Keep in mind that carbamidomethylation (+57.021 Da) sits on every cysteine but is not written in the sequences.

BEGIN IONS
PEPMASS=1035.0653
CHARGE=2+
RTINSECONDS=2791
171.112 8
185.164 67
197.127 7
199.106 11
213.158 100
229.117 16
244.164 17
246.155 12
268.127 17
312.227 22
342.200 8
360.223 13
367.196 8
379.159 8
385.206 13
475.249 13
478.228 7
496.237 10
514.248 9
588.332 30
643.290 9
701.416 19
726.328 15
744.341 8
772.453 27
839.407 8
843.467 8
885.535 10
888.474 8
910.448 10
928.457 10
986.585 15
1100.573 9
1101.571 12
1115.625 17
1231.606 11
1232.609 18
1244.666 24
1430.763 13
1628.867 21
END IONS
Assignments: 171.112 internal PT-CO, 185.164 a2, 199.106 internal PT, 213.158 b2, 229.117 internal VE, 312.227 b3, 342.200 internal IVE, 360.223 y3, 385.206 internal PTSV, 475.249 y4, 514.248 internal PTSVE, 588.332 y5, 643.290 internal PTSVEE, 701.416 y6, 772.453 y7, 885.535 y8, 986.585 y9, 1115.625 y10, 1244.666 y11, 1430.763 y13, 1628.867 y15
Proposed sequence: VIVEPTSVEETIAILN[Deamidated]NVK
Estimated confidence: high
Also possible: nothing close
Modified residues: deamidation on N16
Formula: C92H157N21O32
Theoretical neutral mass: 2068.1304 Da
Precursor error: -6.9 ppm
Intensity explained: 70%
Cleavages seen: 13 of 18
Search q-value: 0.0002
From protein: ATPase AAA-2 domain protein (Fjoh_2583, A5FGR7)
Order taken from the database: V1-I2, P5-T6, S7-V8, N17-K19

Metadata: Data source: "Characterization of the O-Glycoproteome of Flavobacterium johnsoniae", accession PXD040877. Sample from Flavobacterium johnsoniae UW101. Cells fractionated into membrane, soluble and culture fluid; SDS-PAGE, 12 gel bands excised, in-gel trypsin digestion; label-free LC-MS/MS on Orbitrap Fusion Lumos. Recorded for this sample: strain: UW101; material: soluble fraction; extract: SDS-PAGE gel bands, trypsin digest. For digestion, trypsin was used. Analysis was carried out on Orbitrap Fusion Lumos.